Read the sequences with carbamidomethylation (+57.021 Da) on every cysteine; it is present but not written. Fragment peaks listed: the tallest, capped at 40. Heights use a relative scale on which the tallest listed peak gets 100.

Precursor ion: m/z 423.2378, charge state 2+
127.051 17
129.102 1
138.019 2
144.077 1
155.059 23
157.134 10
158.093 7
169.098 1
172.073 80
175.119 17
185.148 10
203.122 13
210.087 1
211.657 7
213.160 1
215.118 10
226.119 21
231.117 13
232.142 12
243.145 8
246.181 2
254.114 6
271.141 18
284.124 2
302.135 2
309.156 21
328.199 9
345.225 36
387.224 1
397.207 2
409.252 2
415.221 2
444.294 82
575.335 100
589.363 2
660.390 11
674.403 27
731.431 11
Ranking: {"GNVMVIGR": "firm, 99%"}
Molecular formula: C35H64N12O10S; Theoretical neutral mass: 844.4589 Da; Precursor mass error: +2.5 ppm; Explained intensity: 73%; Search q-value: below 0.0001; Species: Brucella abortus; Precursor neutral mass: 844.461 Da
Labelled peaks: 175.12 = y1, 232.14 = y2, 345.23 = y3, 444.29 = y4, 575.34 = y5, 674.40 = y6, 172.07 = b2, 271.14 = b3, 158.09 = y1-NH3, 328.20 = y3-NH3, 254.11 = b3-NH3, 144.08 = a2, 243.15 = a3, 203.12 = internal-VM-CO, 213.16 = internal-VI, 231.12 = internal-VM

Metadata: Sample: Brucella abortus. Conditions of this sample: strain: 104-M; material: cells. The proteins were cleaved with trypsin. MS used: Q Exactive.